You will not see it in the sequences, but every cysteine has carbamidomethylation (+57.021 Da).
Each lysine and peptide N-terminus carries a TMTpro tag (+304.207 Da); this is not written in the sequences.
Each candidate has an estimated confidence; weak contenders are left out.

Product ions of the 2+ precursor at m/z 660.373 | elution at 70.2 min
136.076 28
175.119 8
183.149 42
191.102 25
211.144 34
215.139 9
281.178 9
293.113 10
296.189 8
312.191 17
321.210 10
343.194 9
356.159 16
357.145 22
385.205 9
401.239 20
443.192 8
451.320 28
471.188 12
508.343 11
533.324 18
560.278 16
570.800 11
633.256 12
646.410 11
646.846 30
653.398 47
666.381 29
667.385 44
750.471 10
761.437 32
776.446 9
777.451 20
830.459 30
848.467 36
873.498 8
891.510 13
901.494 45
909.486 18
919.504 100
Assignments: y_2 at 191.102, y_4 at 401.239, b_2 at 533.324, b_3 at 646.410, b_4 at 761.437, b_5 at 848.467, b_6 at 919.504, b_5-H2O at 830.459, b_6-H2O at 901.494, a_6 at 891.510, internal-PIT at 312.191
ID: LDIDSAPITA
Posterior probability: 99%
Competing matches: -
Modifications: only the fixed ones | Elemental formula: C52[13C]7H99N11[15N]2O20 | Explained intensity: 40% | Backbone bonds with an ion: 6 of 9 | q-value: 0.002 | Source protein: Pyruvate kinase PKM (Pkm, P52480) | Position in protein: 33-42 | Taxon: Mus musculus

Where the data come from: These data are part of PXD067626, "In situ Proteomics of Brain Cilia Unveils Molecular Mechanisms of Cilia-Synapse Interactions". This one is from Mus musculus. Sample conditions: extract: streptavidin-enriched biotinylated proteins; fraction: fraction 3. Digestion enzyme: trypsin. Fragmented by HCD.